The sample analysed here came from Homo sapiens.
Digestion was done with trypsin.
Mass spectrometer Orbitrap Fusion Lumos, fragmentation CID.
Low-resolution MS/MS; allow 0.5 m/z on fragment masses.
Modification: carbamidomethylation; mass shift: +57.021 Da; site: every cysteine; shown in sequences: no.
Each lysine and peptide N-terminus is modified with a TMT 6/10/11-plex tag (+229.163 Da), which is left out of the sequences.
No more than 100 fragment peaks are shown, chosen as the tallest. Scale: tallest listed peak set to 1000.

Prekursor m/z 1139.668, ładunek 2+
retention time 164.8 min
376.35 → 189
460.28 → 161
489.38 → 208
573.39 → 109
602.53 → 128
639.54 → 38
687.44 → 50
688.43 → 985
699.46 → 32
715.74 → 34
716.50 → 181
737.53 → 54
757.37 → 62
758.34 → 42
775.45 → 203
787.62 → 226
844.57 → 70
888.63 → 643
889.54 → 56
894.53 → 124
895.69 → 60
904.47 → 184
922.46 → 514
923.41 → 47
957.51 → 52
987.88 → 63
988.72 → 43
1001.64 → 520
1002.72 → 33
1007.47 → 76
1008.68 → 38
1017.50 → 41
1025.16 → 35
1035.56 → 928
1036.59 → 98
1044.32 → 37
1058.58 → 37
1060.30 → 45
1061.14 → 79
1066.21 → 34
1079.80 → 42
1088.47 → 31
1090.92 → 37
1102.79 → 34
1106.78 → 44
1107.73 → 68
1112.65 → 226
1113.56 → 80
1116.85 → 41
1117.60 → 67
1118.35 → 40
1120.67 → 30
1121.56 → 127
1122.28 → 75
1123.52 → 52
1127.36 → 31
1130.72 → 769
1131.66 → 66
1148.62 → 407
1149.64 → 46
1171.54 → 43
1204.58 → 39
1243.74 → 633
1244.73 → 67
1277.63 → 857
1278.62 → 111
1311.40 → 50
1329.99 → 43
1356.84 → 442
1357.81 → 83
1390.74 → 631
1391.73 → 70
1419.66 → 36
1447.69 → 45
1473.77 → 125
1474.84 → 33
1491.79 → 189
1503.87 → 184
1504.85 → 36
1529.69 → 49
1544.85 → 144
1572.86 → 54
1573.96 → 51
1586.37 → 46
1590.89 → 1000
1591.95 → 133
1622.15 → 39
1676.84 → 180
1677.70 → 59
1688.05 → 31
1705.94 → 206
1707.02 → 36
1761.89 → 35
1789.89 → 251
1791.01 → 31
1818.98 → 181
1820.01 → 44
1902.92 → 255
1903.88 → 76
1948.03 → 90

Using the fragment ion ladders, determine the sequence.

The precursor at m/z 1139.668, charge 2+, has a neutral mass of 2277.321 Da.

y ladder, read from the C-terminal end, beginning with water plus a proton (19.018):
y1 376.35: +357.33 = K(+229.16)
y2 489.38: +113.03 = L/I
y3 602.53: +113.15 = L/I
y4 716.50: +113.97 = N
y5 787.62: +71.12 = A
y6 888.63: +101.01 = T
y7 1001.64: +113.01 = L/I
y9 1243.74: +242.10 = a gap (could be E + L/I, or N + Q, in either order)
y10 1356.84: +113.10 = L/I
y11 1503.87: +147.03 = F
y12 1590.89: +87.02 = S
y13 1705.94: +115.05 = D
y14 1818.98: +113.04 = L/I
y15 1948.03: +129.05 = E
Gap from the last y ion to MH+: 330.30 = T with the terminal +229.16

Starting from a proton (1.007), the b series reads from the N-terminus:
b2 460.28: +459.27 = a gap (could be D + D, or E + T, or M + V, after taking off the terminal +229.16, in either order)
b3 573.39: +113.11 = L/I
b4 688.43: +115.04 = D
b5 775.45: +87.02 = S
b6 922.46: +147.01 = F
b7 1035.56: +113.10 = L/I
b8 1148.62: +113.06 = L/I
b9 1277.63: +129.01 = E
b10 1390.74: +113.11 = L/I
b11 1491.79: +101.05 = T
b13 1676.84: +185.05 = a gap (could be A + N, or G + Q, in either order)
b14 1789.89: +113.05 = L/I
b15 1902.92: +113.03 = L/I
Spacing between the final b ion and MH+ minus water: 357.40 = K(+229.16)

The peptide TELDSFLIEITANILK is the match, with a theoretical mass of 2277.324 Da. The mass differences alone cannot distinguish L from I.

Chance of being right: 99%
Peak identities: y1 (376.35); y2 (489.38); y3 (602.53); y4 (716.50); y5 (787.62); y6 (888.63); y7 (1001.64); y9 (1243.74); y10 (1356.84); y11 (1503.87); y12 (1590.89); y13 (1705.94); y14 (1818.98); y15 (1948.03); b2 (460.28); b3 (573.39); b4 (688.43); b5 (775.45); b6 (922.46); b7 (1035.56); b8 (1148.62); b9 (1277.63); b10 (1390.74); b11 (1491.79); b13 (1676.84); b14 (1789.89); b15 (1902.92); y4-NH3 (699.46); y8-H2O (1112.65); y12-H2O (1572.86); y13-H2O (1688.05); b5-H2O (757.37); b6-H2O (904.47); b7-H2O (1017.50); b11-H2O (1473.77); b12-H2O (1544.85); a6 (894.53); a7 (1007.47); a8 (1120.67); y6+i (889.54); b6+i (923.41); y7+i (1002.72); b7+i (1036.59); b8+i (1149.64); y9+i (1244.73); b9+i (1278.62); y10+i (1357.81); b10+i (1391.73); b11-H2O+i (1474.84); y11+i (1504.85); y12+i (1591.95); b13+i (1677.70); y13+i (1707.02); b14+i (1791.01); y14+i (1820.01); b15+i (1903.88)